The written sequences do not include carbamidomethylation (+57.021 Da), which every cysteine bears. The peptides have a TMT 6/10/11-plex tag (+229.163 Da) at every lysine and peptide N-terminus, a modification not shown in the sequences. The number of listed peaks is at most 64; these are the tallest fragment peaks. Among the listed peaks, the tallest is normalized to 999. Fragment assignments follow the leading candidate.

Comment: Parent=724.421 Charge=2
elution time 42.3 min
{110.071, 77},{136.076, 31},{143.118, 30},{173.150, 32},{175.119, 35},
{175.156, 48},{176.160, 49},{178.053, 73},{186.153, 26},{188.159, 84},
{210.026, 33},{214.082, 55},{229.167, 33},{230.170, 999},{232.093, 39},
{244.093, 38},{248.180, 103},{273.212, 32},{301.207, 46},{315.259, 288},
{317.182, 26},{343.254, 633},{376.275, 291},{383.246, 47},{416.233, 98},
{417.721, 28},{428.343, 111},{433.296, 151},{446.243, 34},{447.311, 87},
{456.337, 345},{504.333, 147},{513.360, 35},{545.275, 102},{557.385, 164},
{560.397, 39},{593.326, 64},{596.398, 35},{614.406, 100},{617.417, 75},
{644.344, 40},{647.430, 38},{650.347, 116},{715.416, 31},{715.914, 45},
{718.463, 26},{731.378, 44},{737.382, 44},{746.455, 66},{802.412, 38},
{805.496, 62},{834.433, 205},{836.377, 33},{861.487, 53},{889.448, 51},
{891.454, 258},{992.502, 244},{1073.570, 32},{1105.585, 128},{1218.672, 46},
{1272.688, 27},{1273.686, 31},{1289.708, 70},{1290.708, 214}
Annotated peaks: y1 +K at 376.275 | y2 +G at 433.296 | y3 +C at 593.326 | y4 +G at 650.347 | y5 +S at 737.382 | y6 +P at 834.433 | y6^2 at 417.721 | y7 +G at 891.454 | y8 +T at 992.502 | y9 +I at 1105.585 | b1 +L at 343.254 | b2 +I at 456.337 | b3 +T at 557.385 | b4 +G at 614.406 | b4-H2O at 596.398 | a1 at 315.259 | a2 at 428.343 | parent-H2O^2 at 715.416 | intact tag at 230.170 | parent-H2O^2 iso1 at 715.914
Candidate: LITGPSGCGK
Assignment confidence: almost certain
Competing matches: none close
Formula: C57[13C]8H112N14[15N]2O18S | Theoretical neutral mass: 1446.8270 Da | Intensity explained: 64% | Backbone bonds with an ion: 9 of 9 | Residues whose order the peaks leave open: none

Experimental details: Proteolytic enzyme: trypsin.